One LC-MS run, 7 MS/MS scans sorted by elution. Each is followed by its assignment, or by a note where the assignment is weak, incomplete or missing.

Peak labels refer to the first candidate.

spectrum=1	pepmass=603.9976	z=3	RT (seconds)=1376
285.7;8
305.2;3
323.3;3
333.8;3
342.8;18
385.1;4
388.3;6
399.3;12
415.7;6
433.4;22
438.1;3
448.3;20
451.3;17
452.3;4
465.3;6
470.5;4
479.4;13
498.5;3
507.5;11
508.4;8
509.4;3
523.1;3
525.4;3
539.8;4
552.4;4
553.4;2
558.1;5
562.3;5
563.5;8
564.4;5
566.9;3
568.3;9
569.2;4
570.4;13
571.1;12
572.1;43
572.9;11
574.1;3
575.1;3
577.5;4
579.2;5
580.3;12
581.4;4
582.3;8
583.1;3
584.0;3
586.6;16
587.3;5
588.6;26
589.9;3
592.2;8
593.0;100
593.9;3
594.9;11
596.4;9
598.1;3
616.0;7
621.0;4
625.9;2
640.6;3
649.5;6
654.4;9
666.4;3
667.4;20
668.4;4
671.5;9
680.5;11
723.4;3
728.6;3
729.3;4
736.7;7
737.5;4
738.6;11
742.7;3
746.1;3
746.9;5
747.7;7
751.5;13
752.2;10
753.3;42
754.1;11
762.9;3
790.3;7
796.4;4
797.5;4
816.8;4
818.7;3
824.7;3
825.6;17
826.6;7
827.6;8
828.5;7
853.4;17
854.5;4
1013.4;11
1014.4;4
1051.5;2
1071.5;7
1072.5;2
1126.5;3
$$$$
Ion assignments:
b7(2+)	572.1
b1	433.4
y3	667.4
b3(2+)	342.8
y5	853.4
y1	451.3
b2	570.4
b5(2+)	479.4
b4(2+)	399.3
y2	580.3
y6(2+)	507.5
y6	1013.4
b9(2+) or y9-H2O(2+)	680.5
b9-H2O(2+)	671.5
y2-H2O	562.3
y2 13C	581.4
y3 13C	668.4
b2-H2O	552.4
y1 13C	452.3
y4	796.4
y5 13C	854.5
b3-H2O	666.4
Peptide call: (tmtpro)-KHNLC(cam)GESEK(tmtpro)
Chance of being right: 85%
Runners-up: K(tmtpro)HNLC(cam)GESEK(tmtpro) 10%
Share of listed intensity explained: 30%; Backbone bonds with an ion: 9 of 9; Species: Homo sapiens

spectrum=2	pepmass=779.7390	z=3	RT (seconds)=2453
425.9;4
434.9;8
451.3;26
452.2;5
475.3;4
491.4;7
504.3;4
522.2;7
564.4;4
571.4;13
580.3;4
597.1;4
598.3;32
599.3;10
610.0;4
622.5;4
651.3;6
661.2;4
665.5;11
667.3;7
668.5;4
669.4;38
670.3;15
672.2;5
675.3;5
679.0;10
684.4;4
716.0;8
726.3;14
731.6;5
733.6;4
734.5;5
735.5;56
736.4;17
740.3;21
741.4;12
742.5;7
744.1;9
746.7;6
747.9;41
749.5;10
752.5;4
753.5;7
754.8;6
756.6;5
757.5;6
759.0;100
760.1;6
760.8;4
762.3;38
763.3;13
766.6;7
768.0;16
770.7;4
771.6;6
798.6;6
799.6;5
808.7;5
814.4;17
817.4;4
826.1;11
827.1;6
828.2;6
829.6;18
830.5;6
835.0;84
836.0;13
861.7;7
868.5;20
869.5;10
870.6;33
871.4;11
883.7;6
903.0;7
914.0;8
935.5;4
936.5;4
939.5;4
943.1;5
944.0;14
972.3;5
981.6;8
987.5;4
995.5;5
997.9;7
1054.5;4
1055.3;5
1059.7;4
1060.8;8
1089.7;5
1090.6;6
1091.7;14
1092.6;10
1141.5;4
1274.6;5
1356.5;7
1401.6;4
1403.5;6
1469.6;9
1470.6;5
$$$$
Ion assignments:
b13(2+)	835.0
b11(2+)	735.5
y11-H2O(2+)	747.9
y3	669.4
b14(2+)	870.6
y2	598.3
y1	451.3
y4	740.3
y5	868.5
y3 13C	670.3
b15(2+) or y15-H2O(2+)	944.0
b11-H2O(2+)	726.3
b8(2+)	571.4
y4 13C	741.4
b13-H2O(2+)	826.1
y2 13C	599.3
b10(2+)	679.0
y5 13C	869.5
b11	1469.6
y6	981.6
y5(2+)	434.9
b3	667.3
b10	1356.5
y1 13C	452.2
b11 13C	1470.6
y2-H2O	580.3
b8	1141.5
b2	504.3
b6	939.5
b7	1054.5
b3 13C	668.5
Peptide call: (tmtpro)-QAYTGNN(deam)SSQIQAAM(ox)K(tmtpro)
Chance of being right: 80%
Runners-up: (tmtpro)-QAYTGN(deam)NSSQIQAAM(ox)K(tmtpro) 15%
Species: Homo sapiens

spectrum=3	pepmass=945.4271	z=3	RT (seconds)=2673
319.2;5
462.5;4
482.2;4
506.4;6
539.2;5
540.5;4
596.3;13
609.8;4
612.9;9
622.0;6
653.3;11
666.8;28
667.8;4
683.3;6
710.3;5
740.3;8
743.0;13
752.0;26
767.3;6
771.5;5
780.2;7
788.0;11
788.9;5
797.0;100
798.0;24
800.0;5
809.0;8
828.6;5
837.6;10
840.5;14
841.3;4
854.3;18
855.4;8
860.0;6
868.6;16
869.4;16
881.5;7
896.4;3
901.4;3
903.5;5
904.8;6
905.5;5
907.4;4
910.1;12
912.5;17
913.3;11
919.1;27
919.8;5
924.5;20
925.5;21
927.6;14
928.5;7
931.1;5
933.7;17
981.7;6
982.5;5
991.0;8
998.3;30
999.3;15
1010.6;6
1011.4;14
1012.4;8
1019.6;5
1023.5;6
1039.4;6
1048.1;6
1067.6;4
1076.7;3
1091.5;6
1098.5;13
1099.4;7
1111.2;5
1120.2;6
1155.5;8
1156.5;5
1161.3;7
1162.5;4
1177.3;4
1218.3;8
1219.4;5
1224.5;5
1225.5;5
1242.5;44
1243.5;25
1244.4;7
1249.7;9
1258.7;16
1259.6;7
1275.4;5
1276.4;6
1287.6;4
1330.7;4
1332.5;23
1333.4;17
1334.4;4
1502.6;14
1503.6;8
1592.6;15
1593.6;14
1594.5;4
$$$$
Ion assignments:
y18(2+)	797.0
b11	1242.5
y12	998.3
y16(2+)	666.8
b17(2+)	919.1
b13(2+)	752.0
b11 13C	1243.5
y16	1332.5
b7	924.5
y10	854.3
y16 13C	1333.4
y21(2+)	912.5
b26(2+)	1258.7
y20(2+)	868.6
y18	1592.6
y12 13C	999.3
y19(2+)	840.5
b8	1011.4
b13	1502.6
y18 13C	1593.6
y6	596.3
b9	1098.5
y18-H2O(2+)	788.0
b4	653.3
b16(2+)	837.6
b13 13C	1503.6
b19(2+)	991.0
y10 13C	855.4
b15(2+)	809.0
b8 13C	1012.4
b10	1155.5
y14	1218.3
y8	740.3
y13	1161.3
b9 13C	1099.4
b21(2+)	1048.1
b6	767.3
y25(2+)	1091.5
y7	683.3
b11-H2O	1224.5
y15	1275.4
y3	319.2
b20(2+)	1019.6
y14 13C	1219.4
y5	539.2
b10 13C	1156.5
b5	710.3
y13 13C	1162.5
b7-NH3	907.4
y4	482.2
y14(2+)	609.8
b28(2+)	1330.7
a7	896.4
Peptide call: (tmtpro)-GGSFGGR(cit)SSGSPYGGGYGSGGGSGGYGSR
Chance of being right: 90%
Share of listed intensity explained: 68%; Backbone bonds with an ion: 22 of 28; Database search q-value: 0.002; Species: Homo sapiens

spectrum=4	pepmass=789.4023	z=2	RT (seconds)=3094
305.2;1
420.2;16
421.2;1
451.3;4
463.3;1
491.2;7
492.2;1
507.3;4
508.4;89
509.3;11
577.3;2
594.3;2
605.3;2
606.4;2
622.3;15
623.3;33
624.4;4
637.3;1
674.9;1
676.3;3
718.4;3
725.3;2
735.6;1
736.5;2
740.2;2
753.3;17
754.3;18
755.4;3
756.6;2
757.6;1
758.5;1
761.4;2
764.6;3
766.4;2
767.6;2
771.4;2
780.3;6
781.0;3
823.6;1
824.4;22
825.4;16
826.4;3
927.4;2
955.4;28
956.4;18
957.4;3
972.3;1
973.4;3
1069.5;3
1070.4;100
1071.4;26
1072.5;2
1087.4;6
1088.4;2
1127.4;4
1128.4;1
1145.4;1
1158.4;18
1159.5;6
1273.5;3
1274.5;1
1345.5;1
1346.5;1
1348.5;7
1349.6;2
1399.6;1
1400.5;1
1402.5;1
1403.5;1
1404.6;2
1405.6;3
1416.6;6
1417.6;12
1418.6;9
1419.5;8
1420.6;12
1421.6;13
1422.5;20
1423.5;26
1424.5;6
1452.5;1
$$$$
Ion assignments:
b7	1070.4
y2	508.4
y3	623.3
b6	955.4
b7 13C	1071.4
b5	824.4
y6	956.4
y4	754.3
y8	1158.4
b4	753.3
y5	825.4
b1	420.2
b3	622.3
y2 13C	509.3
y8 13C	1159.5
y7	1087.4
precursor-H2O(2+)	780.3
y3 13C	624.4
y1	451.3
b8	1127.4
y6 13C	957.4
y4 13C	755.4
y5 13C	826.4
y7-H2O	1069.5
a3	594.3
a4	725.3
y7 13C	1088.4
b1 13C	421.2
b8 13C	1128.4
Peptide call: (tmtpro)-DAMMAMN(deam)GK(tmtpro)
Chance of being right: 98%
Share of listed intensity explained: 70%; Backbone bonds with an ion: 8 of 8; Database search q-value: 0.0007; Species: Homo sapiens

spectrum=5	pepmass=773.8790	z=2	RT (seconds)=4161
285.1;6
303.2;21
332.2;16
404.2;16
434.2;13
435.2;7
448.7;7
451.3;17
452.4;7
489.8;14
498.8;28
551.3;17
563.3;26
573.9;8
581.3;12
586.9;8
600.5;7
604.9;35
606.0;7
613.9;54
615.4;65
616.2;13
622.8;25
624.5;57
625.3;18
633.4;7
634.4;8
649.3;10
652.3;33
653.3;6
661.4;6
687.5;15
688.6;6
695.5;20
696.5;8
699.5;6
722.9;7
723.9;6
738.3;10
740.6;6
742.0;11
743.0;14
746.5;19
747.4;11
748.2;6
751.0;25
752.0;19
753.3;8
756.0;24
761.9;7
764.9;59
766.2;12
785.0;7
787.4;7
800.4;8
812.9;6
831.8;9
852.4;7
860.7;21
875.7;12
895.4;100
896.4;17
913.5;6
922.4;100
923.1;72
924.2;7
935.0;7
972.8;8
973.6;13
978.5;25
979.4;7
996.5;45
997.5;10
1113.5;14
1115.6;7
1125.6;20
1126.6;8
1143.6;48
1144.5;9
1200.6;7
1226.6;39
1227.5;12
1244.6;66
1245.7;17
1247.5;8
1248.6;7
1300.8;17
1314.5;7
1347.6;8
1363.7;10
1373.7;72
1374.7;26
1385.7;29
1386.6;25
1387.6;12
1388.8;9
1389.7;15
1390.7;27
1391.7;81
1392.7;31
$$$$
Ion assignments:
b5	895.4
b9	1391.7
b9-H2O	1373.7
b8	1244.6
precursor-H2O(2+)	764.9
b7	1143.6
b6	996.5
b8-H2O	1226.6
y5	652.3
b9 13C	1392.7
b2-H2O	563.3
b6-H2O	978.5
y2	303.2
b7-H2O	1125.6
b3	695.5
b8 13C	1245.7
b5 13C	896.4
y4	551.3
y3	404.2
y9	1113.5
b1	434.2
b8-H2O 13C	1227.5
b2	581.3
a9	1363.7
b6 13C	997.5
a4	738.3
b7 13C	1144.5
b3 13C	696.5
a7	1115.6
y7	852.4
y5 13C	653.3
y2-H2O	285.1
Peptide call: (tmtpro)-EFNAETFTFH
Chance of being right: 99%
Share of listed intensity explained: 44%; Backbone bonds with an ion: 8 of 9; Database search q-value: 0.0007; Species: Homo sapiens

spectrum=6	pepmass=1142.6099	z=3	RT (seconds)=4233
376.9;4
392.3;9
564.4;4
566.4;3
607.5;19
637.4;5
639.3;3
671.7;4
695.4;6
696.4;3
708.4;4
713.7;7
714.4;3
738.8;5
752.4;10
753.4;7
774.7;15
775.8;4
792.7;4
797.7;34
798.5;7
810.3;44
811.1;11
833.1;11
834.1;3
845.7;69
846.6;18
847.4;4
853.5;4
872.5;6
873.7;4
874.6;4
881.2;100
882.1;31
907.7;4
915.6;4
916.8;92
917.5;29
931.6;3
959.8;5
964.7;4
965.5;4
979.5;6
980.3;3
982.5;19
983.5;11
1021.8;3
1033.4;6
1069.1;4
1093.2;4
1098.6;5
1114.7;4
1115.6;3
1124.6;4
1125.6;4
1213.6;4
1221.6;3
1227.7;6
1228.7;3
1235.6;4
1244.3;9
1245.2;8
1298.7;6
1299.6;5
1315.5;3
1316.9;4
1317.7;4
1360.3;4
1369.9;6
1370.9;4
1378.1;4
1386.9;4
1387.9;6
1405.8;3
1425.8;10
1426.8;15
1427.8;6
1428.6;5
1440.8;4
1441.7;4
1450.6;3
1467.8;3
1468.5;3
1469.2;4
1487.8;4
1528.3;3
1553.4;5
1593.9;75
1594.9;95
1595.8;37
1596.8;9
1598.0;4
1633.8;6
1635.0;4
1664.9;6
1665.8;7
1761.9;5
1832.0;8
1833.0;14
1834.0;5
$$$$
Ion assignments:
b17(2+)	881.2
b18(2+)	916.8
y19	1593.9
b16(2+)	845.7
y19(2+)	797.7
b7	982.5
b14(2+)	774.7
b7 13C	983.5
y20(2+)	833.1
y17	1425.8
b1	392.3
b18	1832.0
y20 13C	1665.8
y20	1664.9
y15	1227.7
b6	853.5
b29-H2O(2+)	1360.3
y15 13C	1228.7
b12	1405.8
Peptide call: (tmtpro)-SPPGPLEPSPAAAAAAAAPAPTPAASAAAAAATAGAR isolated at M+1
Chance of being right: 90%
Share of listed intensity explained: 43%; Backbone bonds with an ion: 10 of 36; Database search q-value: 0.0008; Species: Homo sapiens

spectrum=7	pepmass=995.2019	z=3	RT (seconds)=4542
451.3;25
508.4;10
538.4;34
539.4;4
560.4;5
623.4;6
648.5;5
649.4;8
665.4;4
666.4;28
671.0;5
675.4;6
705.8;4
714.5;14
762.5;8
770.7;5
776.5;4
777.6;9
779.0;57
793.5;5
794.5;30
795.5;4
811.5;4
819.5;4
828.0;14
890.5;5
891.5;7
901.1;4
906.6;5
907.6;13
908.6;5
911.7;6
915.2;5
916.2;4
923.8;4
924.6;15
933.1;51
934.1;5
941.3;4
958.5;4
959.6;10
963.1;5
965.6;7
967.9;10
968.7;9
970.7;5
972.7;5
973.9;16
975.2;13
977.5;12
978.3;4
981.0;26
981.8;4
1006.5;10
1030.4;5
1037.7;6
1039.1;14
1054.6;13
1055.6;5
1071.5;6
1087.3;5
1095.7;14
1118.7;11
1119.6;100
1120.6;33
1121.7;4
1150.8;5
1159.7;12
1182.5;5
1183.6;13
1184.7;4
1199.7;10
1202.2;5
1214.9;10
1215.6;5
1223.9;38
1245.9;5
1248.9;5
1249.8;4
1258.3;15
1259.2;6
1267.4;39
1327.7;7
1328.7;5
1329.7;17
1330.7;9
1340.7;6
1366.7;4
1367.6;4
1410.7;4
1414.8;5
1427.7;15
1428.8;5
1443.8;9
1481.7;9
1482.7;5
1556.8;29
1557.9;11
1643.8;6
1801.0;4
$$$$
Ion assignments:
b8	1119.6
b12(2+)	779.0
y13(2+)	933.1
b20(2+)	1267.4
b19(2+)	1223.9
y2	538.4
b8 13C	1120.6
y4	794.5
b12	1556.8
y3	666.4
y1	451.3
b10	1329.7
b20-H2O(2+)	1258.3
y9	1427.7
y11(2+)	828.0
b17(2+)	1095.7
b16(2+)	1039.1
y9(2+)	714.5
y5	907.6
y6	1054.6
y7	1183.6
b18(2+)	1159.7
b12 13C	1557.9
b7	1006.5
b9-NH3	1199.7
b10 13C	1330.7
b11	1443.8
y3-NH3	649.4
b5	762.5
b15(2+)	965.6
b6	891.5
b13	1643.8
b4	675.4
y8	1340.7
y6 13C	1055.6
y9 13C	1428.8
y8(2+)	671.0
b3	560.4
y5-NH3	890.5
y5 13C	908.6
y7 13C	1184.7
b10(2+)	665.4
y4 13C	795.5
y2 13C	539.4
y9-NH3	1410.7
y4-H2O	776.5
b14	1801.0
b14(2+)	901.1
Peptide call: (tmtpro)-GVVDSEDLPLNISR(cit)EM(ox)LQQSK(tmtpro)
Chance of being right: 90%
Share of listed intensity explained: 69%; Backbone bonds with an ion: 17 of 20; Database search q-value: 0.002

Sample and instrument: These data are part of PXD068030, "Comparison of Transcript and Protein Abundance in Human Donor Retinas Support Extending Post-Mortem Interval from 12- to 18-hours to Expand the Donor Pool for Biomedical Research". Organism of origin: Homo sapiens. Recorded for this sample: material: retina (macular punch inferior to fovea); mixed in multiplex: post-mortem interval 12 h and 18 h, 7 donors; fraction: high pH fraction 23% acetonitrile. Protein cleavage by trypsin. Instrument: Orbitrap Eclipse, CID. Fragment masses are of low resolution, good to about 0.5 m/z.